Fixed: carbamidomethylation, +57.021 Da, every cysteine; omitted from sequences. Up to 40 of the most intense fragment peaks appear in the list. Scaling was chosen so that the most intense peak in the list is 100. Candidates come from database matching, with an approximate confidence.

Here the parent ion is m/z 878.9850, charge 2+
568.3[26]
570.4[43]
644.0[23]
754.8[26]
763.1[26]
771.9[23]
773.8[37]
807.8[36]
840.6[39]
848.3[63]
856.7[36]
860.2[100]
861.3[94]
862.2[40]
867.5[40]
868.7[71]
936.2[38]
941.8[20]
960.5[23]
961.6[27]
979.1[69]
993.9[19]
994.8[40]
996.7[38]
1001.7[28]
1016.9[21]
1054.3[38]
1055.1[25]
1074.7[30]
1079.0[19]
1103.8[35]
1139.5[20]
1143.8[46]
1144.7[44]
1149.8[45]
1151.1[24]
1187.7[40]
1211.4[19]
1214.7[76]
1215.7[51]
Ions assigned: 570.4 is y4, 868.7 is y7 +NAI, 996.7 is y8 +Q, 1143.8 is y9 +F, 1214.7 is y10 +A, 771.9 is y13^2 +NTL, 1074.7 is b10, 1187.7 is b11 +I, 763.1 is y13-H2O^2, 1215.7 is y10+i
First choice: TLNTLAFQNAIFYLK [very strong]
Calculated mass: 1755.9560 Da | Share of listed intensity explained: 28% | Observed mass: 1755.955 Da | Order taken from the database: T1-L2, N3-L5, N9-A10, F12-K15

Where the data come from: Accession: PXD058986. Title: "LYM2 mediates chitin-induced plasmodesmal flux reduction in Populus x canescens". The sample under study is from Populus tremula x Populus alba. The sample: strain: INRA 717-1B4; material: leaf; extract: chitin bead affinity pull-down, SDS-PAGE gel slice in-gel tryptic digest. Proteins were subjected to digestion with trypsin. Spectra were acquired on LTQ Orbitrap Velos. Fragment tolerance: 0.5 m/z.